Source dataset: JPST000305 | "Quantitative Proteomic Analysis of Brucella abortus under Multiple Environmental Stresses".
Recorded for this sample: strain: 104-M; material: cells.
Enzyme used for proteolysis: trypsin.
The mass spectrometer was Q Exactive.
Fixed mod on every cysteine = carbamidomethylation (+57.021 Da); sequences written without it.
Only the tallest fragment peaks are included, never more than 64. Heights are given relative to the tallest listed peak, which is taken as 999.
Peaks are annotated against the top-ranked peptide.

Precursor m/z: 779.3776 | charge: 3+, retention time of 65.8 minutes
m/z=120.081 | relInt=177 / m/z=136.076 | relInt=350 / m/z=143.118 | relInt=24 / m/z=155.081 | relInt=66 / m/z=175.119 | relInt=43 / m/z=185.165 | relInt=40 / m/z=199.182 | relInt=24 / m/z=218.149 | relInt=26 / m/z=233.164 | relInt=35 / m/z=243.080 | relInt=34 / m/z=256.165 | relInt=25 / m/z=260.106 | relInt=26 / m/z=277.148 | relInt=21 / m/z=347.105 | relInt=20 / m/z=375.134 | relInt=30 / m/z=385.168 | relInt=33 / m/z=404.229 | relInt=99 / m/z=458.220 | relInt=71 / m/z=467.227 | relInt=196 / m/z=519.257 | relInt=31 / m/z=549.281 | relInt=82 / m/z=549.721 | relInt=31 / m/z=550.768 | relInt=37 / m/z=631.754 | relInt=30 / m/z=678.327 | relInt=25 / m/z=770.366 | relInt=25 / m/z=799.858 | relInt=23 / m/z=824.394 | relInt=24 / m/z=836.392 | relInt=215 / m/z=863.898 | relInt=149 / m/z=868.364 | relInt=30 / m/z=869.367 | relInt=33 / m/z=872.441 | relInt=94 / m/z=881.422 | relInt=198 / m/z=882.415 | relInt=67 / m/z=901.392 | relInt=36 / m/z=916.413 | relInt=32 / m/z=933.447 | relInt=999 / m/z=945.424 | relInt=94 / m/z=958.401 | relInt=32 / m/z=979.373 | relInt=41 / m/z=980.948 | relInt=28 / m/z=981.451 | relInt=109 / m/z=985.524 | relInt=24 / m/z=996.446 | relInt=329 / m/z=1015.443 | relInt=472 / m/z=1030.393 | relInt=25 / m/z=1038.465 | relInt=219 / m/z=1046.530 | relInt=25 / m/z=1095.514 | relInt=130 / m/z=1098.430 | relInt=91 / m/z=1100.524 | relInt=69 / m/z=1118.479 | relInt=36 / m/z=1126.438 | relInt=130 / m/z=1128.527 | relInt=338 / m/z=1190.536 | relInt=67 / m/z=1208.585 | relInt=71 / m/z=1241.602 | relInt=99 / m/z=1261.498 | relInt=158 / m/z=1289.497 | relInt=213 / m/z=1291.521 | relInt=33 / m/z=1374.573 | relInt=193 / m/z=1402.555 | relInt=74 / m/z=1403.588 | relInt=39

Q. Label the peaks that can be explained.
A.
y2 +AK 218.149
y3 +W 404.229
y4 +D 519.257
y7 +GTF 824.394
y8 +G 881.422
y9 +D 996.446
y10 +V 1095.514
y11 +L 1208.585
y19++ 981.451
y21++ +GG 1038.465
b8 770.366
b9 +M 901.392
b11 +GG 1015.443
b12 +I 1128.527
b13 +L 1241.602
a2 233.164
a12 1100.524
immonium F 120.081

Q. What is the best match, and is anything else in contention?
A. FIGGHGNSMGGILVDGGTFDWAK
Match confidence: very strong